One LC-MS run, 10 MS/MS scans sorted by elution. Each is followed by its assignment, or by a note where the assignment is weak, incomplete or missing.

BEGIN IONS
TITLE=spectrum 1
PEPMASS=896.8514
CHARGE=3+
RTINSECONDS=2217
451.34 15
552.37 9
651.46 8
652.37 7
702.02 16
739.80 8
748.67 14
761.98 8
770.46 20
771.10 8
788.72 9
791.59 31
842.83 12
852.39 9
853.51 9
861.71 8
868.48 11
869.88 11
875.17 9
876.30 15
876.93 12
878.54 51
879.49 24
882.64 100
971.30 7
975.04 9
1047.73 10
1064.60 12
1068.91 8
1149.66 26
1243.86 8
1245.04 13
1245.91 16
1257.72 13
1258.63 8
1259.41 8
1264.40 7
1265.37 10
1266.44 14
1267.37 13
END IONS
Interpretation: (tmtpro)-TEAAATTR(cit)K(tmtpro)PESNAVTK(tmtpro) [0.35] or something unlisted [0.65]
Measured neutral mass: 2687.532 Da
Identified fragments: 451.34 (y1), 552.37 (y2), 651.46 (y3), 770.46 (b9++), 791.59 (y9++), 869.88 (y10++), 971.30 (y12++), 975.04 (b13-H2O++), 1149.66 (y8)

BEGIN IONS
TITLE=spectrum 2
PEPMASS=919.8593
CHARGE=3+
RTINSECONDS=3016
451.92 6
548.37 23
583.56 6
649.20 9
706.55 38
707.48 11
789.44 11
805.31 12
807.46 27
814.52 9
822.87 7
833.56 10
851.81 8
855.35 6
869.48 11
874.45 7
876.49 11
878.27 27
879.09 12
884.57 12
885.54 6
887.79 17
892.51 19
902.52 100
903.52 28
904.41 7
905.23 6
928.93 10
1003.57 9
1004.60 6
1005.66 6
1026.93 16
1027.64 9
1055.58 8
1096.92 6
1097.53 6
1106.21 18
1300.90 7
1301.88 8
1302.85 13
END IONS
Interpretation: (tmtpro)-K(tmtpro)TEVVMN(deam)SQQTPVGTPK(tmtpro) [0.60] or (tmtpro)-K(tmtpro)TEVVMNSQQ(deam)TPVGTPK(tmtpro) [0.10] or (tmtpro)-K(tmtpro)TEVVMNSQ(deam)QTPVGTPK(tmtpro) [0.10] or something unlisted [0.20]
The peaks do not settle the modification site.
Measured neutral mass: 2756.556 Da
Identified fragments for the leading candidate: 451.92 (y6++), 548.37 (y2), 583.56 (b5++), 649.20 (y3 or b6++), 706.55 (y4), 707.48 (y4 isotope), 805.31 (y5 or b9-H2O++), 878.27 (b10++), 884.57 (y6-H2O), 902.52 (y6), 903.52 (y6 isotope), 928.93 (b11++), 1003.57 (y7), 1004.60 (y7 isotope), 1026.93 (b13++)

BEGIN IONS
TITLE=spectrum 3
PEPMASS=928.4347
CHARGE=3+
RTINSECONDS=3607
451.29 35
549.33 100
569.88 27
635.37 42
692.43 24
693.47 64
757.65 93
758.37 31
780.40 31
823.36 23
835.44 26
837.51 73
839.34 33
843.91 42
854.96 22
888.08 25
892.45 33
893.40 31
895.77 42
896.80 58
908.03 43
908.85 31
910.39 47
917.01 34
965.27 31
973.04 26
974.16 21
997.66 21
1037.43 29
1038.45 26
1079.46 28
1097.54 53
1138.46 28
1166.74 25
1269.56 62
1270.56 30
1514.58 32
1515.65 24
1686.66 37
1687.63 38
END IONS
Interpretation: (tmtpro)-DMR(cit)MGGGGAMNMGDPYGSGGQK(tmtpro) [0.85] or something unlisted [0.15]
Mods: a TMTpro tag on the N-terminus, citrullination on R3 and a TMTpro tag on K22; Explained intensity: 64%; Backbone bonds with an ion: 9 of 21; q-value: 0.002; Source protein: Splicing factor, proline- and glutamine-rich (SFPQ, P23246); Taxon: Homo sapiens; Measured neutral mass: 2782.282 Da
Identified fragments: 451.29 (y1), 549.33 (y8++), 569.88 (b9++), 635.37 (b10++ or y10++), 692.43 (b11++), 693.47 (y4), 757.65 (b12++ or y12++), 780.40 (y5), 823.36 (y13++), 837.51 (y6), 839.34 (b4), 843.91 (b14++), 892.45 (b15++), 973.04 (y18++), 1037.43 (b18-NH3++ or b18-H2O++), 1079.46 (y8-H2O), 1097.54 (y8), 1138.46 (b9), 1166.74 (b21++), 1269.56 (y10 or b10), 1514.58 (b12 or y12), 1686.66 (b14), 1687.63 (b14 isotope)

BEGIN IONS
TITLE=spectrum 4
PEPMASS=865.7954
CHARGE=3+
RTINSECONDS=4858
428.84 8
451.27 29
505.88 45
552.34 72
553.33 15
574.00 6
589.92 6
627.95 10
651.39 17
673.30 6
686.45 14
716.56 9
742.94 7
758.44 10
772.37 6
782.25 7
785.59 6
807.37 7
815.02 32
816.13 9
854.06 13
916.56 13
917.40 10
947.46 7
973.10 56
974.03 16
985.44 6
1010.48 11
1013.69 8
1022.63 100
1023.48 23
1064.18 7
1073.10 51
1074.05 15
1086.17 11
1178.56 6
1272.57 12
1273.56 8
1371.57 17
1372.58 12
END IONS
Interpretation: (tmtpro)-LASM(ox)DFSTVVSEEDLVTK(tmtpro) [0.90]
Mods: a TMTpro tag on the N-terminus, oxidation on M4 and a TMTpro tag on K18; Explained intensity: 64%; Backbone bonds with an ion: 8 of 17; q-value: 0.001; Source protein: Retinol-binding protein 3 (RBP3, P10745); Taxon: Homo sapiens; Measured neutral mass: 2594.364 Da; Termini: one end was not made by the enzyme
Identified fragments: 451.27 (y1), 552.34 (y2), 553.33 (y2 isotope), 627.95 (b9-H2O++), 651.39 (y3), 686.45 (b10++), 785.59 (b12-H2O++), 916.56 (b14++), 973.10 (b15++), 985.44 (b6), 1010.48 (y15++), 1013.69 (b16-H2O++), 1022.63 (b16++), 1064.18 (b17-H2O++), 1073.10 (b17++), 1272.57 (b9), 1273.56 (b9 isotope), 1371.57 (b10), 1372.58 (b10 isotope)

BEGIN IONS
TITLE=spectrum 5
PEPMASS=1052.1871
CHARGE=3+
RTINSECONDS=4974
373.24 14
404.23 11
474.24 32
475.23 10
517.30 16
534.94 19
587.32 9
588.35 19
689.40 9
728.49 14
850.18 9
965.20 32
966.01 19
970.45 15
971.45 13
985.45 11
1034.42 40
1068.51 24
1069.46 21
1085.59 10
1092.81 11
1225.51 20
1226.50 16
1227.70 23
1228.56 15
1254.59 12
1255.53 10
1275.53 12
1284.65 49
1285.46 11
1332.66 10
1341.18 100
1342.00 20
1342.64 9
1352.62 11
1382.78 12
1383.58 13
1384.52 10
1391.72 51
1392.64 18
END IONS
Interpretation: (tmtpro)-SSLQ(deam)YSSPAPDGC(cam)GDQTLGDLLLTPTR [0.25] or (tmtpro)-SSLQYSSPAPDGC(cam)GDQ(deam)TLGDLLLTPTR [0.25] or something unlisted [0.50]
The peaks do not settle the modification site.
Measured neutral mass: 3153.539 Da
Identified fragments for the leading candidate: 373.24 (y3), 474.24 (y4), 475.23 (y4 isotope), 587.32 (y5), 965.20 (y18++), 985.45 (y9), 1085.59 (b18++), 1092.81 (y21++), 1275.53 (b22-H2O++), 1284.65 (b22++), 1341.18 (b23++), 1391.72 (b24++)

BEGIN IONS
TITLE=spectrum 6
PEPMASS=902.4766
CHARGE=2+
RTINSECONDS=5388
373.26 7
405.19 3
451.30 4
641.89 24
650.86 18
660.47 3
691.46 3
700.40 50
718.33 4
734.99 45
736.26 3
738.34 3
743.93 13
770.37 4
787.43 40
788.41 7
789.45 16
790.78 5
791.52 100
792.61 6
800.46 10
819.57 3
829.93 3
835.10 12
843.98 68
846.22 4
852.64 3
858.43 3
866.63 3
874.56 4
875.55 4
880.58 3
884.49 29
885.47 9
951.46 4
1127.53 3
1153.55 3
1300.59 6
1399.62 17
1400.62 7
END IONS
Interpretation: (tmtpro)-NIQQYN(deam)SFVSLSV [0.85] or something unlisted [0.15]
Mods: a TMTpro tag on the N-terminus and deamidation on N6; Explained intensity: 9%; Backbone bonds with an ion: 6 of 12; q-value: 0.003; Source protein: cAMP-dependent protein kinase type I-alpha regulatory subunit (PRKAR1A, P10644); Taxon: Homo sapiens; Measured neutral mass: 1802.939 Da
Identified fragments: 405.19 (y4), 660.47 (b3), 738.34 (y7), 770.37 (b4-H2O), 951.46 (b5), 1127.53 (y10-NH3), 1153.55 (b7), 1300.59 (b8), 1399.62 (b9), 1400.62 (b9 isotope)

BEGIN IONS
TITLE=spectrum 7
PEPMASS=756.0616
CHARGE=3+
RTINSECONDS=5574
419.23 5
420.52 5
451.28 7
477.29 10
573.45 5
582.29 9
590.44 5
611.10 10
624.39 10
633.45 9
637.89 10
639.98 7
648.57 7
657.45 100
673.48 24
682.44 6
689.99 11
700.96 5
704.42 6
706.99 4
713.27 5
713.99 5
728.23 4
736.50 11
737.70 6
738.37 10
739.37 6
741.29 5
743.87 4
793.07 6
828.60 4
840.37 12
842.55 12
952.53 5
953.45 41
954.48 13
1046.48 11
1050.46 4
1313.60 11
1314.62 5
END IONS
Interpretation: (tmtpro)-FC(cam)EVIPGLNDTAEN(deam)LLR [0.45] or (tmtpro)-FC(cam)EVIPGLN(deam)DTAENLLR [0.30] or something unlisted [0.25]
The peaks do not settle the modification site.
Measured neutral mass: 2265.163 Da
Identified fragments for the leading candidate: 477.29 (b5++), 611.10 (b8++), 657.45 (y12++), 713.27 (a3), 713.99 (y13++), 741.29 (b3), 840.37 (b4), 953.45 (b5), 954.48 (b5 isotope), 1046.48 (y9 or b16++), 1050.46 (b6), 1313.60 (y12), 1314.62 (y12 isotope)

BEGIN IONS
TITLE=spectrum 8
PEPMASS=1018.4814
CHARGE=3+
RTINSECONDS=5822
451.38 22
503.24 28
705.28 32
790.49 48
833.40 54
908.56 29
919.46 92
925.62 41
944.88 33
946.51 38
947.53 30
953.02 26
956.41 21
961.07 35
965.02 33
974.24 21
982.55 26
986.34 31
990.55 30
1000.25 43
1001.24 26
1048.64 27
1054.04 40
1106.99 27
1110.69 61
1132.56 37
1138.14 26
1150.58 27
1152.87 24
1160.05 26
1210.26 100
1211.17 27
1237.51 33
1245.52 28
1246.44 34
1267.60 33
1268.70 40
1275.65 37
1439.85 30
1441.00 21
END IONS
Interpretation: (tmtpro)-TYFFSAESPEEQEAWIQAMGEAAR at M+1 [0.90]
Mods: a TMTpro tag on the N-terminus; Explained intensity: 46%; Backbone bonds with an ion: 10 of 23; Source protein: Pleckstrin homology domain-containing family A member 6 (PLEKHA6, Q9Y2H5); Taxon: Homo sapiens; Measured neutral mass: 3052.422 Da (M+1 peak)
Identified fragments: 503.24 (y5), 705.28 (y7), 833.40 (y8), 908.56 (y16++), 925.62 (b13++), 946.51 (y9), 961.07 (b14++), 1054.04 (b15++), 1110.69 (b16++), 1132.56 (y10), 1150.58 (b7), 1160.05 (y21-H2O++), 1210.26 (b18++), 1237.51 (b8), 1275.65 (b19++), 1439.85 (b23++)

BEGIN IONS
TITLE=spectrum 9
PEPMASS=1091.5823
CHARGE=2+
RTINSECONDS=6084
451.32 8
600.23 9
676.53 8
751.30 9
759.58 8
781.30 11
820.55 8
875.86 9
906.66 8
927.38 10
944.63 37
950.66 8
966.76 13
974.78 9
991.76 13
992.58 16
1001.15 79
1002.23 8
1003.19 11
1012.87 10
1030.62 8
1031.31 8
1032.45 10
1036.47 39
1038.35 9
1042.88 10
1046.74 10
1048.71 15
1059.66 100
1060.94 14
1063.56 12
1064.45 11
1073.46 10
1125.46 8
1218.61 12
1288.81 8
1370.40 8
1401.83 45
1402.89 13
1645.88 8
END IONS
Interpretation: (tmtpro)-LLDLSSNQLIDENQLY [0.90]
Mods: a TMTpro tag on the N-terminus; Explained intensity: 16%; Backbone bonds with an ion: 4 of 15; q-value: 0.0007; Source protein: Tubulin-specific chaperone E (TBCE, Q15813); Taxon: Homo sapiens; Measured neutral mass: 2181.150 Da; Termini: one end was not made by the enzyme
Identified fragments: 759.58 (b4), 781.30 (y6), 1030.62 (b7-NH3), 1288.81 (b9), 1401.83 (b10), 1402.89 (b10 isotope), 1645.88 (b12)

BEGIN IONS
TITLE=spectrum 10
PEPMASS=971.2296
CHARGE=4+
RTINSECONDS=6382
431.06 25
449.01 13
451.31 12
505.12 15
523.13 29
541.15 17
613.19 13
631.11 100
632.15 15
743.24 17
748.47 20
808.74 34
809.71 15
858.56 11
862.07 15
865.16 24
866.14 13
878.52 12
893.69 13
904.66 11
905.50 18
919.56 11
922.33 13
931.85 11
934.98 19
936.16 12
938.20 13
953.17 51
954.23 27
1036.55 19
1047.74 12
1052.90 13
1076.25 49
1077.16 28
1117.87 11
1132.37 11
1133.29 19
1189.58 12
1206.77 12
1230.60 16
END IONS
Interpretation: (tmtpro)-C(cam)GILPISQESLLLGDVAYYDYQGSLEEQEER at M+3 [0.25] or (tmtpro)-C(cam)GILPISQ(deam)ESLLLGDVAYYDYQGSLEEQEER at M+2 [0.15] or (tmtpro)-C(cam)GILPISQESLLLGDVAYYDYQGSLEEQ(deam)EER at M+2 [0.10] or (tmtpro)-C(cam)GILPISQESLLLGDVAYYDYQ(deam)GSLEEQEER at M+2 [0.10] or something unlisted [0.40]
Deamidation and a 13C precursor both add about 1 Da.
Measured neutral mass: 3880.889 Da (M+3 peak)
Identified fragments for the leading candidate: 748.47 (b4), 808.74 (b12++), 1036.55 (b17++), 1047.74 (y17++), 1076.25 (y18++ or y9), 1117.87 (b18++), 1132.37 (y19++)

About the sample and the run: Sampled organism(s): Homo sapiens. Retina punches were lysed in SDS/TEAB by bead beating and sonication, then S-Trap trypsin digested and TMTpro 16-plex labelled. The mixture was split into 20 online high-pH fractions, then run on low-pH 140-min RP LC on an Orbitrap Eclipse with SPS-MS3. Sample details: material: retina (macular punch inferior to fovea); mixed in multiplex: post-mortem interval 12 h and 18 h, 7 donors; fraction: high pH fraction 25% acetonitrile. Protease used: trypsin. For these measurements the instrument was Orbitrap Eclipse and fragmentation was done by CID. Fragments were measured at unit resolution, so match them within 0.5 m/z.